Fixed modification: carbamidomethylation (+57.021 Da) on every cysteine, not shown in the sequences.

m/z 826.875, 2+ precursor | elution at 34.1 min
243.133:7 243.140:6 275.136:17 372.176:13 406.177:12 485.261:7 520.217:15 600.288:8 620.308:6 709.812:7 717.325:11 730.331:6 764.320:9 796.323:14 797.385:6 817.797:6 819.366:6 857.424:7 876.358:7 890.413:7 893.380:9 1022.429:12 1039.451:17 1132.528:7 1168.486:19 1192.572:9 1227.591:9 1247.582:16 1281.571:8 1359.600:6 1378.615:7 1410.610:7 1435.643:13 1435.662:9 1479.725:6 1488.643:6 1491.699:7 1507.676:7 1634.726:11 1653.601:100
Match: EIELEDKFENMGAQ
Estimated confidence: 99%
Modified residues: none
Formula: C70H109N17O27S
Theoretical neutral mass: 1651.7400 Da
Matched intensity: 44%
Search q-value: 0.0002
From protein: Chaperonin GroEL (groEL, P0A6F7)
Protein positions: 59-72
Protein's organism: Escherichia coli
Order not fixed by the main ion series: E1-I2, D6-K7, F8-E9, A13-Q14
Interpreted peaks: {"243.13": "b2", "275.14": "y3", "372.18": "b3", "406.18": "y4", "485.26": "b4", "520.22": "y5", "709.81": "b12-17^2", "796.32": "y7", "857.42": "b7", "1022.43": "y9-17", "1039.45": "y9", "1168.49": "y10", "1247.58": "b10", "1281.57": "y11", "1378.62": "b11", "1410.61": "y12", "1435.64": "b12", "1488.64": "b13-18"}

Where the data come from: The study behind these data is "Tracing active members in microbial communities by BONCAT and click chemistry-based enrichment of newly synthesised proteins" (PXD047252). Organisms in this study: Saccharomyces cerevisiae and Escherichia coli str. K-12 substr. W3110. Sample details: extract: newly synthesised protein eluate (amino acid-blocked streptavidin beads). Proteins were digested with trypsin. Note that the instrument was Bruker Daltonics timsTOF series.